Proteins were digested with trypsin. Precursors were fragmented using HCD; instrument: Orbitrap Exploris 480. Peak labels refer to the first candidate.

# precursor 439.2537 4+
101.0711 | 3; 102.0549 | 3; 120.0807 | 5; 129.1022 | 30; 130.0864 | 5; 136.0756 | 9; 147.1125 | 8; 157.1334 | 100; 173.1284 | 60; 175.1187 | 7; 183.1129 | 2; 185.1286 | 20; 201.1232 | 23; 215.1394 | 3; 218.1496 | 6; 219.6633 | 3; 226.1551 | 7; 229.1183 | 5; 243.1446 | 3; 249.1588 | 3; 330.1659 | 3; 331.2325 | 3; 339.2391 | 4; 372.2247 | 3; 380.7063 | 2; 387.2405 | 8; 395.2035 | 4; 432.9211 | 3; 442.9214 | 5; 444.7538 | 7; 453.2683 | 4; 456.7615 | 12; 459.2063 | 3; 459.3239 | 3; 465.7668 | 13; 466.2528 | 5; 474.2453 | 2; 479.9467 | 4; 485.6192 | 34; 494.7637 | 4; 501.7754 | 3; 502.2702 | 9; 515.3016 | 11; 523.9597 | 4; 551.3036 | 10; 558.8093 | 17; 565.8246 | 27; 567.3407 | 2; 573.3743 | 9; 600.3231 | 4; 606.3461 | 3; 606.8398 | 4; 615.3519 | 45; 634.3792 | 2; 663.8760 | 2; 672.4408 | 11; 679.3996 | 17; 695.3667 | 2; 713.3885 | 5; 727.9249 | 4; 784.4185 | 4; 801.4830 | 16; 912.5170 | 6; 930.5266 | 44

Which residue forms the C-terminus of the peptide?
Lysine, written K.

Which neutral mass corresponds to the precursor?
Using (m/z − 1.00728) × 4, the mass is 1752.986 Da.

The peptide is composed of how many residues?
Number of residues: 15.

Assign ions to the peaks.
147.1125 = y1, 387.2405 = y6^2, 444.7538 = y7^2, 502.2702 = y8^2, 558.8093 = y9^2, 615.3519 = y10^2, 679.3996 = y11^2, 453.2683 = y11^3, 727.9249 = y12^2, 485.6192 = y12^3, 523.9597 = y13^3, 185.1286 = b2, 129.1022 = y1-H2O, 130.0864 = y1-NH3, 606.3461 = y10-H2O^2, 606.8398 = y10-NH3^2, 157.1334 = a2, 201.1232 = internal-ID-CO, 226.1551 = internal-PK, 229.1183 = internal-ID, 339.2391 = internal-PKL

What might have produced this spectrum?
AIDPKLIDDLNSRRK 99%
Apparently also in the isolation window: AITVEEVNKLAK [z=3] - 218.1496 = y2, 331.2325 = y3, 573.3743 = y5, 672.4408 = y6, 801.4830 = y7, 930.5266 = y8